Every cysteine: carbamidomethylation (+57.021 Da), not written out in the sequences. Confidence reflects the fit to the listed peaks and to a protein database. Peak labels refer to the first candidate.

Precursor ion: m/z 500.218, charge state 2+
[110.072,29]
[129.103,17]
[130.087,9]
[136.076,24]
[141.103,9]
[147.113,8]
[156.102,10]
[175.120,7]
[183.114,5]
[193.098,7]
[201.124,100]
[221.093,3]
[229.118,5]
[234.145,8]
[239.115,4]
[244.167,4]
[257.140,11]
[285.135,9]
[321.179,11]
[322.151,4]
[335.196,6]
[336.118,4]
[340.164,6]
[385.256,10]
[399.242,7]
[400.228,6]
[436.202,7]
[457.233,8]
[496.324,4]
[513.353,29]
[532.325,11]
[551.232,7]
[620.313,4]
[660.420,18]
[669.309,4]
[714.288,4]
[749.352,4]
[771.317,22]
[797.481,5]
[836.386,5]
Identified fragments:
m/z 129.103: y1-H2O
m/z 130.087: y1-NH3
m/z 136.076: imm(Y)
m/z 147.113: y1
m/z 193.098: int(GY-CO)
m/z 201.124: a2
m/z 221.093: int(GY)
m/z 229.118: b2
m/z 234.145: y2
m/z 321.179: y3
m/z 336.118: int(GYD)
m/z 436.202: y4
m/z 551.232: y5
m/z 714.288: y6
m/z 771.317: y7
Candidate: DIGYDDSSK (confidence 0.99)
Formula: C41H62N10O19
Monoisotopic mass: 998.4193 Da
Share of listed intensity explained: 52%
Bonds covered: 7 of 8
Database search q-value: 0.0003
Protein: S-adenosylmethionine synthase (eth-1, P48466)
Position in protein: 88-96
Observed mass: 998.421 Da
Stretches of unproven order: D1-I2

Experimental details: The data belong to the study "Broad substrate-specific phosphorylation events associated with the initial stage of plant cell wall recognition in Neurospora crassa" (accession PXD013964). Organism(s): Neurospora crassa. The sample: strain: FGSC 2489; genotype: wild type; medium: Vogel's salts, pre-grown on 2% sucrose; treatment: cellobiose; dose: 0.5%; time: 2 minute. The protease here was trypsin. Mass spectrometer used: Q Exactive.